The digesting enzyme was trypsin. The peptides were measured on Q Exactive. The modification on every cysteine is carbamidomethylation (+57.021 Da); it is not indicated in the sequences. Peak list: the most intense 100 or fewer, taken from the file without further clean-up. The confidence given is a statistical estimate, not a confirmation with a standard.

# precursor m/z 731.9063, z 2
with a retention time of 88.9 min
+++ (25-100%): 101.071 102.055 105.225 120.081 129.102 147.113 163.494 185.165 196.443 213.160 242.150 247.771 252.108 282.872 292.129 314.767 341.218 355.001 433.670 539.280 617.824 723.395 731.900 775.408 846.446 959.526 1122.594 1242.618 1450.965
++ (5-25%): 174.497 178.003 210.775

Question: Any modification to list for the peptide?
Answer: No reportable modification.

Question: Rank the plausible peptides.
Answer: VIQYLAHVASSFK
Estimated confidence: high

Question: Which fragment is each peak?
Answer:
101.071 Imm-Q
120.081 Imm-F
129.102 y1-H2O
147.113 y1
185.165 a2
213.160 b2
242.150 internal-IQ
292.129 internal-QY
341.218 b3
539.280 y5
723.395 p-NH3 2+
775.408 y7
846.446 y8
959.526 y9
1122.594 y10

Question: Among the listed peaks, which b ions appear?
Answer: b2 and b3.

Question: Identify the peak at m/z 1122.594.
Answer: mz=1122.594; ion=y10; description=the last 10 residues (YLAHVASSFK), charge 1+